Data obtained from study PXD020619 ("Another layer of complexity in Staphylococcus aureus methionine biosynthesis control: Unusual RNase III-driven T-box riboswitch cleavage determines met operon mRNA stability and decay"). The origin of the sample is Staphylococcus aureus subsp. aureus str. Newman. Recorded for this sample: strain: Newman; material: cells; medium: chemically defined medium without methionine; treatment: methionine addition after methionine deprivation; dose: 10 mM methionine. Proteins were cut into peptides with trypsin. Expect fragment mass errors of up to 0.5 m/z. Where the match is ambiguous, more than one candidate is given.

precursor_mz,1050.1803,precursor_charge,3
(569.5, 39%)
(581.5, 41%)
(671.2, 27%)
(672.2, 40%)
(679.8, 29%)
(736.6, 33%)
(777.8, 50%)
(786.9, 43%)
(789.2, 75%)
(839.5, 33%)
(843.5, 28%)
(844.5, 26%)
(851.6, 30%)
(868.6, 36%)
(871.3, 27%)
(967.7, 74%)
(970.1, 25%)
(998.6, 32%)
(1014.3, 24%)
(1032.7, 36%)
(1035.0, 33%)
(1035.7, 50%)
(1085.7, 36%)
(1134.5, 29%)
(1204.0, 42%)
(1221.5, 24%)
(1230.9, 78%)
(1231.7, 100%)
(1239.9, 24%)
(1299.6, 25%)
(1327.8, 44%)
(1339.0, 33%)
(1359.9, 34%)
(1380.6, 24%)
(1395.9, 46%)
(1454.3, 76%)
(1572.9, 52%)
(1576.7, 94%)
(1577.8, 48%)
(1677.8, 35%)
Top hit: R(+10)SENGVISNPFFLTPEESVYEAEALM(ox)GK(+8)
Posterior probability: 0.90
Error: +0.0 ppm; Share of listed intensity explained: 47%; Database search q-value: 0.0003; From protein: Inosine-5'-monophosphate dehydrogenase (guaB, P65169); Protein's organism: Staphylococcus aureus; Residues whose order the peaks leave open: R1-N9, P10-F12, P15-E17, Y20-E21, E23-A24, M26-K28
Identified fragments: 672.2 = y6, 679.8 = b12 2+, 736.6 = b13 2+, 786.9 = b14 2+, 789.2 = y14 2+, 839.5 = y15 2+, 967.7 = b9, 1035.7 = y9, 1134.5 = y10, 1204.0 = b21 2+, 1221.5 = y11, 1339.0 = b24 2+, 1395.9 = b25 2+, 1572.9 = b14, 1576.7 = y14, 1577.8 = y14 isotope, 1677.8 = y15